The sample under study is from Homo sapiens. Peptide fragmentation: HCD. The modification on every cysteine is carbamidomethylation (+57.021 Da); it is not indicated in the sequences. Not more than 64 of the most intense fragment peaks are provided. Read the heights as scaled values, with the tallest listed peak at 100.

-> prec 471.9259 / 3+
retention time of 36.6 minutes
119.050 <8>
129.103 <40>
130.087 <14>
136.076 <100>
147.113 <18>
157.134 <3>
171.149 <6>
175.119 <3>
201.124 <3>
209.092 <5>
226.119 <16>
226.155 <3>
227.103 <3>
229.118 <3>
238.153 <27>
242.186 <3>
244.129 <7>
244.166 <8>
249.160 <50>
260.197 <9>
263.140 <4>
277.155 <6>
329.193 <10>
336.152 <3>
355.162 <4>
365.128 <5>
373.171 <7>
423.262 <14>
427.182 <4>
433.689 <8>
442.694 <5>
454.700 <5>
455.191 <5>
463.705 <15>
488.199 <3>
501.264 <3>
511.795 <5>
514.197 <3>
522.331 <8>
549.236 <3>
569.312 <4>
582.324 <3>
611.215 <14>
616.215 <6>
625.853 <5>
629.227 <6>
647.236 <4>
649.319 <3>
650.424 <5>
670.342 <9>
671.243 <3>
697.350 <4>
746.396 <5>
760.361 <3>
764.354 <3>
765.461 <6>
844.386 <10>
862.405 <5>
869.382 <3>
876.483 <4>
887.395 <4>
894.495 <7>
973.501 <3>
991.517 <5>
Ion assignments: y_1-H2O (129.103); y_1-NH3 (130.087); Imm-Y (136.076); y_1 (147.113); internal-LD-CO (201.124); internal-LD (229.118); y_2-H2O (242.186); internal-DK (244.129); a_2 (249.160); y_2 (260.197); internal-VY (263.140); b_2 (277.155); internal-DKE-H2O (355.162); internal-DKE (373.171); y_3 (423.262); internal-DKED (488.199); internal-KEDK (501.264); y_8 2+ (511.795); y_4 (522.331); y_9 2+ (569.312); y_10 2+ (625.853); b_5 (649.319); y_5 (650.424); b_6 (764.354); y_6 (765.461); y_7-H2O (876.483); y_7 (894.495); b_8-H2O (973.501); b_8 (991.517)
Peptide call: YLDKEDKVYLK
Confidence in the match: 99%
Modified residues: none | Elemental formula: C66H104N14O20 | Share of listed intensity explained: 61% | Source protein: Cerebellin-4 (CBLN4, Q9NTU7) | Protein positions: 168-178 | Protein's organism: Homo sapiens | Neutral mass: 1412.756 Da